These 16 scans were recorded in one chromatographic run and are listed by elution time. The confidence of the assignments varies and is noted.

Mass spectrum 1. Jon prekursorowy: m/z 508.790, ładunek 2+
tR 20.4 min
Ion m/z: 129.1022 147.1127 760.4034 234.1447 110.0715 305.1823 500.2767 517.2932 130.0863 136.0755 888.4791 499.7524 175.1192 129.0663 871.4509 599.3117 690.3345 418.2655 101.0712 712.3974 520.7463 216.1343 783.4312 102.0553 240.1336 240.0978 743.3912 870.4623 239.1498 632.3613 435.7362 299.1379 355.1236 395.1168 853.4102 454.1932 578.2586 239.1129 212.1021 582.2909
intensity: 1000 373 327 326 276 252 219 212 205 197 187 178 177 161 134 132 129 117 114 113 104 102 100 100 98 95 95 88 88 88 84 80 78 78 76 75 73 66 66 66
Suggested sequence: KQQDVIASK (99%)
Fragment assignments: y1-18 129.1022; y1 147.1127; y2 234.1447; y3 305.1823; p-17^2 500.2767; y1-17 130.0863; y8 888.4791; y8-17 871.4509; b5 599.3117; y4 418.2655; imm(Q) 101.0712; b6 712.3974; y2-18 216.1343; b7 783.4312; b2-17 240.1336; y7-17 743.3912; b8 870.4623; b2-18 239.1498; y6 632.3613; b8^2 435.7362; b5-17 582.2909

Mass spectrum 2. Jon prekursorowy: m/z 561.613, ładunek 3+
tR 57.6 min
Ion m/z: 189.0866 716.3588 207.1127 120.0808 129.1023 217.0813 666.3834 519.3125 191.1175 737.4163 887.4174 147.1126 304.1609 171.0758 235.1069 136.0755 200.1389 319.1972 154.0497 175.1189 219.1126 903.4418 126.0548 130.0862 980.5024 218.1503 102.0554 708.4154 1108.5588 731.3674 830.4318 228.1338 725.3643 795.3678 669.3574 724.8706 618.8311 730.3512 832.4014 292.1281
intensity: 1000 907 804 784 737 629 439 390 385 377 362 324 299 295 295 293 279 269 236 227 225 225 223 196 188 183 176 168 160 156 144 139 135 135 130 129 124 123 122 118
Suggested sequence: SEETKQNEAFSLTAK (99%)
Fragment assignments: a2 189.0866; internal FS-28 207.1127; imm(F) 120.0808; y1-18 129.1023; b2 217.0813; y6 666.3834; y5 519.3125; internal AF-28 191.1175; y7 737.4163; y1 147.1126; internal FS 235.1069; y2-18 200.1389; y3 319.1972; internal AF 219.1126; y1-17 130.0862; y9 980.5024; y2 218.1503; imm(E) 102.0554; y10 1108.5588; y13-17^2 725.3643; y12^2 669.3574; y13-18^2 724.8706; y11^2 618.8311

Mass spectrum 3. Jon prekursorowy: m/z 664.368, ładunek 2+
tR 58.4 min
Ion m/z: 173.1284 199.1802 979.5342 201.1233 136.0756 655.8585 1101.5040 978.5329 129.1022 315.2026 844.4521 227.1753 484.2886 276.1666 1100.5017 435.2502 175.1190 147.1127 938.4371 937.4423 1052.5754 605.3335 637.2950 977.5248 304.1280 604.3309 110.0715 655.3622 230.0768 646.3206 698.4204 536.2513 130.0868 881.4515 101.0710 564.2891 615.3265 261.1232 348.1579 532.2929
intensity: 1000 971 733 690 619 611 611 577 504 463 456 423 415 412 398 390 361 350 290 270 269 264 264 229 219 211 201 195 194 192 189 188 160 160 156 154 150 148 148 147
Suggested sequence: RLVDTLPQETR (90%)
Fragment assignments: p-17^2 655.8585; y7 844.4521; b4 484.2886; y2 276.1666; y1 175.1190; b9 1052.5754; p-18^2 655.3622; b6 698.4204; imm(Q) 101.0710
Likely interfering peptide: TVM[Oxidation]PYISTTPAK, 2+, precursor 662.84. Ions: y1 147.1127; b2 201.1233; y3 315.2026; b3 348.1579; y6 604.3309; y9 977.5248

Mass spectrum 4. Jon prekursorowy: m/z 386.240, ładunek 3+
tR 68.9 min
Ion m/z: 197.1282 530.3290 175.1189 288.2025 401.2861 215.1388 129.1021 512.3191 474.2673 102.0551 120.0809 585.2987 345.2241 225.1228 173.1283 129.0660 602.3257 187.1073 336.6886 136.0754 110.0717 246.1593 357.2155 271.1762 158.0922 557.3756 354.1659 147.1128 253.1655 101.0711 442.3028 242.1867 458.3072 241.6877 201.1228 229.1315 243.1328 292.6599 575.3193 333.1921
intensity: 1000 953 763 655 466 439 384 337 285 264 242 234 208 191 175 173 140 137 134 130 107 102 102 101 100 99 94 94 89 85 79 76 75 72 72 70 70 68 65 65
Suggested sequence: LKSIIQEVAR (99%)
Fragment assignments: y1 175.1189; y4 474.2673; imm(E) 102.0551; y5-17 585.2987; y3 345.2241; y5 602.3257; y2 246.1593; y1-17 158.0922; imm(Q) 101.0711; b4 442.3028; b2 242.1867; y2-17 229.1315; y5-18^2 292.6599

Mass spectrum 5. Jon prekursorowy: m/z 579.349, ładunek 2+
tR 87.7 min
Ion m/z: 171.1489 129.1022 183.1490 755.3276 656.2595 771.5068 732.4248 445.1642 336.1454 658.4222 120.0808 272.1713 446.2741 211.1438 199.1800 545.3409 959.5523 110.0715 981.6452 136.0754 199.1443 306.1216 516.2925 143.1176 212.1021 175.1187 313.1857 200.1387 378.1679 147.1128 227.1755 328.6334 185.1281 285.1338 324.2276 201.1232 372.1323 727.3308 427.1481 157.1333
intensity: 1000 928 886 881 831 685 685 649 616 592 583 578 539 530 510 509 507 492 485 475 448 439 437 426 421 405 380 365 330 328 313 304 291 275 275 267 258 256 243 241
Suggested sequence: VVNISSLQGLK (90%)
Fragment assignments: a2 171.1489; y1-18 129.1022; y7 732.4248; y9 959.5523; b2 199.1443; b3 313.1857; y1 147.1128

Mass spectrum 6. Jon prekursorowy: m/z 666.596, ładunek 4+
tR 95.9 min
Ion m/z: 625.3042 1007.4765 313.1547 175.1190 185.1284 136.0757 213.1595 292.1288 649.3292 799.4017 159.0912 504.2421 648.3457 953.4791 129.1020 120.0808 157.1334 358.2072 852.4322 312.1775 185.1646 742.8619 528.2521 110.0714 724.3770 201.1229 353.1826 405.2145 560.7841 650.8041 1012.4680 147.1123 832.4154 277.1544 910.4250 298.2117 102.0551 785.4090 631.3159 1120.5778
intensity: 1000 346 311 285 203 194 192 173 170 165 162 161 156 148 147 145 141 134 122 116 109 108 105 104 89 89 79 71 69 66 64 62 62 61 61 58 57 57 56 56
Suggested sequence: ALIPHC[Carbamidomethyl]SEGKDLYILTGAVPSEHR (90%)
Fragment assignments: y5 625.3042; y5^2 313.1547; y1 175.1190; b2 185.1284; imm(Y) 136.0757; b14^2 799.4017; y9 953.4791; a2 157.1334; y8 852.4322; y2 312.1775; b13^2 742.8619; y4 528.2521; imm(H) 110.0714; y6 724.3770; internal LY 277.1544; b3 298.2117; imm(E) 102.0551

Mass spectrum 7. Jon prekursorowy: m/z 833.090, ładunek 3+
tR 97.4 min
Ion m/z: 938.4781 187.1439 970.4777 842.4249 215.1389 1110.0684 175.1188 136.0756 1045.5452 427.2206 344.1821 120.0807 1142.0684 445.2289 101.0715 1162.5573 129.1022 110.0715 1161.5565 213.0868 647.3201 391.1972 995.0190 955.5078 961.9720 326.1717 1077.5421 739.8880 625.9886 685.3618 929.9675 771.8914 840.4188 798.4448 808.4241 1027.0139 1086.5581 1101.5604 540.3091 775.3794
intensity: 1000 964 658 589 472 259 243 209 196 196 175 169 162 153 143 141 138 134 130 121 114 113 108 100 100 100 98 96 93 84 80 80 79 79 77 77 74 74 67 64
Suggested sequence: TLETLPYHYQLM[Oxidation]PEYASLRR (90%)
Fragment assignments: y15-64^2 938.4781; a2 187.1439; y15^2 970.4777; b2 215.1389; y18-64^2 1110.0684; y1 175.1188; imm(Y) 136.0756; y17-64^2 1045.5452; b4-18 427.2206; b3 344.1821; y18^2 1142.0684; b4 445.2289; imm(Q) 101.0715; imm(H) 110.0715; y16-64^2 995.0190; y15-17^2 961.9720; b3-18 326.1717; y17^2 1077.5421; y12-64^2 739.8880; y12^2 771.8914; y13^2 840.4188; y13-64^2 808.4241; y16^2 1027.0139

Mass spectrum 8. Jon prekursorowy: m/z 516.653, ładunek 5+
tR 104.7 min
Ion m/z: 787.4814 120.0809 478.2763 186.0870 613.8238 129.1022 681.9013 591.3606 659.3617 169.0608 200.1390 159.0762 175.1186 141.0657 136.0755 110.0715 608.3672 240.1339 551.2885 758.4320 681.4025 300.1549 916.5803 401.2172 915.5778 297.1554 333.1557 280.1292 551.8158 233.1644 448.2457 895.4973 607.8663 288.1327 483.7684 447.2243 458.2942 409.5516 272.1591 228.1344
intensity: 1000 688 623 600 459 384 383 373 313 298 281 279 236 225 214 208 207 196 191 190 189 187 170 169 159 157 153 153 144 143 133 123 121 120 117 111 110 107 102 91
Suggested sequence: NLM[Oxidation]ALDKDSFSDPYAHVSFLHR (90%)
Fragment assignments: imm(F) 120.0809; y10^2 613.8238; y5 659.3617; a2 200.1390; y1 175.1186; imm(Y) 136.0755; imm(H) 110.0715; y6 758.4320; internal ALD 300.1549; y7^2 448.2457; y7 895.4973; y8^2 483.7684; y10^3 409.5516; b2 228.1344

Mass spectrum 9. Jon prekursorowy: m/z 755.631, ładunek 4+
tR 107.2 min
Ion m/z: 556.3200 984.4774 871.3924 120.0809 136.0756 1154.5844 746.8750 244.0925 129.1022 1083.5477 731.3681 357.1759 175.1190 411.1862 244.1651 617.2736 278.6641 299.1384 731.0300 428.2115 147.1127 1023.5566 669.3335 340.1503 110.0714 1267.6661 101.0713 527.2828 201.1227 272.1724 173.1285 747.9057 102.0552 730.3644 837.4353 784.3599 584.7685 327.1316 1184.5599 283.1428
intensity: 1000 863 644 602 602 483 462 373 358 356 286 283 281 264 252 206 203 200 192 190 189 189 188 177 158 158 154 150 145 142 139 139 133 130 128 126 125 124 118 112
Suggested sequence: SSEEALIVPPDAVAVDC[Carbamidomethyl]KDPGDVVPVGQR (60%)
Fragment assignments: y5 556.3200; y21^3 iso1 731.3681; y1 175.1190; b6 617.2736; y5^2 278.6641; y21^3 731.0300; y10 1023.5566; imm(Q) 101.0713; imm(E) 102.0552; b7 730.3644

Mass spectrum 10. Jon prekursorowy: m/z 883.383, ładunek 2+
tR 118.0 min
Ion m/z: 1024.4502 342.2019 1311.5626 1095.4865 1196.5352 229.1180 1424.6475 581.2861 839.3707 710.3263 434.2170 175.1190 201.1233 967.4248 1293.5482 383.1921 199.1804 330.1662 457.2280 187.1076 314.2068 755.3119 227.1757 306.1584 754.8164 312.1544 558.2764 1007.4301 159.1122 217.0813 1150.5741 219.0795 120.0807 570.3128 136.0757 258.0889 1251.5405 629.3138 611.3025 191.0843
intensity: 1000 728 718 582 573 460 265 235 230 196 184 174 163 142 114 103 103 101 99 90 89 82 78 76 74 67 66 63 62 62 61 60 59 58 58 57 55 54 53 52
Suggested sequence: SVAPC[Carbamidomethyl]TDFFSFAC[Carbamidomethyl]EK (60%)
Fragment assignments: b2 187.1076; y12^2 iso1 755.3119; y12^2 754.8164; b9-18 1007.4301; a2 159.1122; imm(F) 120.0807; y10 1251.5405

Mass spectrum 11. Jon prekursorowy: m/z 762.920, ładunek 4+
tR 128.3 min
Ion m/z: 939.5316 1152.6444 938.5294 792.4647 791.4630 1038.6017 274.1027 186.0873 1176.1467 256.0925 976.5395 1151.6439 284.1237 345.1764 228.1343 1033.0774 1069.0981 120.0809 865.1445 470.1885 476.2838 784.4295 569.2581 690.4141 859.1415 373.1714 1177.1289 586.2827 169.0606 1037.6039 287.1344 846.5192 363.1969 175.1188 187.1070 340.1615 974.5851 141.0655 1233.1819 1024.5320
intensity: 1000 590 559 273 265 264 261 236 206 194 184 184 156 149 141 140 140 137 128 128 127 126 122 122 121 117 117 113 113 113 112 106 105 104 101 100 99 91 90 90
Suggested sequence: GQTAVQISQALGLNKEEGIHQGFQLLLR (90%)
Fragment assignments: b2 186.0873; y21^2 1176.1467; y17^2 976.5395; y18^2 1033.0774; imm(F) 120.0809; y21^3 784.4295; b2-17 169.0606; b3 287.1344; y7 846.5192; y1 175.1188; b4-18 340.1615; y8 974.5851
Likely interfering peptide: GTDVNVFTTILTSR, 2+, precursor 762.41. Ions: b3 274.1027; y3 363.1969; b4 373.1714; y4 476.2838; b6 586.2827; y6 690.4141; y7 791.4630; y8 938.5294; y9 1037.6039; y10 1151.6439

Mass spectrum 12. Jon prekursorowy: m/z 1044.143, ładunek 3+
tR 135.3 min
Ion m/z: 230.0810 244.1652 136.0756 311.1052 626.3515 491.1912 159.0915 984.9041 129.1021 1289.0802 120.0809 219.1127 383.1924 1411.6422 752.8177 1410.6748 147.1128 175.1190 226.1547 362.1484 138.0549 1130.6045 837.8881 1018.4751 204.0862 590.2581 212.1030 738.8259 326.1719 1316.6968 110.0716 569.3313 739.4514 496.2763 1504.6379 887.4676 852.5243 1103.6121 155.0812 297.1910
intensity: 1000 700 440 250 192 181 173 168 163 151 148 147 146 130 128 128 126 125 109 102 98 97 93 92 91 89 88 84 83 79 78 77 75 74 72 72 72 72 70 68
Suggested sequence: YM[Oxidation]PGGLC[Carbamidomethyl]GYDRDGC[Carbamidomethyl]PVWYDIIGPLDPK (90%)
Fragment assignments: y2 244.1652; imm(Y) 136.0756; b2 311.1052; y6 626.3515; imm(W) 159.0915; y1-18 129.1021; internal GPLD 383.1924; y25^2 1410.6748; y1 147.1128; y2-18 226.1547; y10 1130.6045; internal PGG 212.1030; internal PLD 326.1719; y11 1316.6968; y5 569.3313; y8 852.5243

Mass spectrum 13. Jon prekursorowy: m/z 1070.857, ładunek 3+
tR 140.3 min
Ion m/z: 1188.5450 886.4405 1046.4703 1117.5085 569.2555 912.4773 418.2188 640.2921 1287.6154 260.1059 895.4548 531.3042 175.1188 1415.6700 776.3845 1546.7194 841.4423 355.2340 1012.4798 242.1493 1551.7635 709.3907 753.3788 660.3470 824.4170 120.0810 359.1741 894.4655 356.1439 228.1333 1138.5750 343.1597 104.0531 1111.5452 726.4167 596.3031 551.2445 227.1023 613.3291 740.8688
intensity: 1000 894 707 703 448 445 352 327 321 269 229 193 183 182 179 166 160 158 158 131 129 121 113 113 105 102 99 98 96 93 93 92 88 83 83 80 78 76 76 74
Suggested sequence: QLISGNLDAPEGGLDAIMQVAAC[Carbamidomethyl]PEEIGWR (99%)
Fragment assignments: y10 1188.5450; y7 886.4405; y8 1046.4703; y9 1117.5085; internal PEGGLD 569.2555; b9 912.4773; y3 418.2188; y11 1287.6154; internal MQ 260.1059; b9-17 895.4548; y4 531.3042; y1 175.1188; y12 1415.6700; y13 1546.7194; b8 841.4423; b3 355.2340; b2 242.1493; b16 1551.7635; b7-17 709.3907; y5 660.3470; b8-17 824.4170; internal MQV 359.1741; b9-18 894.4655; internal PEE 356.1439; internal NL 228.1333; b11 1138.5750; internal NLD 343.1597; imm(M) 104.0531; b7 726.4167; b6-17 596.3031; internal PE 227.1023; b6 613.3291

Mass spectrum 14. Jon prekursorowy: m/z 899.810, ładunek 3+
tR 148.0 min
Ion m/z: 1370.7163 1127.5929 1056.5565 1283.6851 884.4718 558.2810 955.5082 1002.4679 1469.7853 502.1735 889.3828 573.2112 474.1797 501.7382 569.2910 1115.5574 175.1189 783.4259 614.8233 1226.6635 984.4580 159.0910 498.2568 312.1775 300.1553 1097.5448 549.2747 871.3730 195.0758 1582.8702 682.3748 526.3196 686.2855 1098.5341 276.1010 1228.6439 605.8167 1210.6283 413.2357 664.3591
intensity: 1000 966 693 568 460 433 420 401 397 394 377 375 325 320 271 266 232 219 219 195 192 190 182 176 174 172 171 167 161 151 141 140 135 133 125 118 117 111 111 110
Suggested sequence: QM[Oxidation]GWALADLLLVSGVATATTLAWHR (99%)
Fragment assignments: y13 1370.7163; y10 1127.5929; y9 1056.5565; y12 1283.6851; y7 884.4718; y8 955.5082; b9 1002.4679; y14 1469.7853; b4-17 502.1735; b8 889.3828; b5-17 573.2112; y4 569.2910; b10 1115.5574; y1 175.1189; y6 783.4259; y11 1226.6635; b9-18 984.4580; imm(W) 159.0910; y3 498.2568; y2 312.1775; internal LAD 300.1553; b10-18 1097.5448; b8-18 871.3730; y15 1582.8702; y5 682.3748; b10-17 1098.5341; b2 276.1010; b11 1228.6439; b11-18 1210.6283; internal LADL 413.2357

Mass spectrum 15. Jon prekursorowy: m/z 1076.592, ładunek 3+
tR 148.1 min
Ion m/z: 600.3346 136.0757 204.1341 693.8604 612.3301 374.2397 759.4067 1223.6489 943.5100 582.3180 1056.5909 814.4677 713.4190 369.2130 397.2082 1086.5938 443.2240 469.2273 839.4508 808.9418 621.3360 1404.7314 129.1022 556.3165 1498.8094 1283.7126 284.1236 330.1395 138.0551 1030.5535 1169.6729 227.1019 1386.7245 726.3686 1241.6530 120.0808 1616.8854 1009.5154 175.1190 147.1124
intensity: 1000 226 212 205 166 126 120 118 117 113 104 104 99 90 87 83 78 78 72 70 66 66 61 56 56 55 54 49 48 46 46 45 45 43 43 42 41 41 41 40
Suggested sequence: LPEEISGLTSLTYLVISQNLLETIPEGIGK (98%)
Fragment assignments: y6 600.3346; imm(Y) 136.0757; y2 204.1341; y4 374.2397; b12-18 1223.6489; y9 943.5100; b5 582.3180; y10 1056.5909; y8 814.4677; y7 713.4190; internal IPEG 397.2082; internal ISQN 443.2240; b4 469.2273; b8 839.4508; b13 1404.7314; y1-18 129.1022; y14 1498.8094; y12 1283.7126; internal PEG 284.1236; internal SQN 330.1395; y11 1169.6729; internal PE 227.1019; b13-18 1386.7245; b7 726.3686; b12 1241.6530; b15 1616.8854; b10-18 1009.5154; y1 147.1124

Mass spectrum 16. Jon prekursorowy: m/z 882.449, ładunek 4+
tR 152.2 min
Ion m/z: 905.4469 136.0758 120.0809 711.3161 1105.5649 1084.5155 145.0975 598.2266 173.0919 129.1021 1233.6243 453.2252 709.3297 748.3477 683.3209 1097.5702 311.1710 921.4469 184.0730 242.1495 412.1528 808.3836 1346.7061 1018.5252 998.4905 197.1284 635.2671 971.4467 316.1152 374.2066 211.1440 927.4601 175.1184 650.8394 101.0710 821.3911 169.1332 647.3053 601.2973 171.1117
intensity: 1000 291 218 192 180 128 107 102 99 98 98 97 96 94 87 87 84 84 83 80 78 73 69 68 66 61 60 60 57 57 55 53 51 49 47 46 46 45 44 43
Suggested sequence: YTM[Oxidation]WIPLYPLGC[Carbamidomethyl]LSEAVAVIQSIPVFNESGR (90%)
Fragment assignments: y8 905.4469; imm(Y) 136.0758; imm(F) 120.0809; b5 711.3161; y10 1105.5649; b8 1084.5155; b4 598.2266; y11 1233.6243; y8^2 453.2252; y6 709.3297; a5 683.3209; b7 921.4469; internal IQ 242.1495; b3 412.1528; b6 808.3836; y12 1346.7061; y9 1018.5252; internal PV 197.1284; internal PLY 374.2066; internal IP 211.1440; y1 175.1184; imm(Q) 101.0710; internal PV-28 169.1332; internal LG 171.1117

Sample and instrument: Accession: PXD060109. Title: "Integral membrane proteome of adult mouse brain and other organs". The biological source of the sample is Mus musculus. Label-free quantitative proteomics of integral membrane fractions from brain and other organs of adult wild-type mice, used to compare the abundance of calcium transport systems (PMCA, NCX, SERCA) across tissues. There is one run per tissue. The sample: genotype: wild type; material: lung; extract: integral membrane fraction (carbonate-extracted); time: adult. Digestion enzyme: trypsin.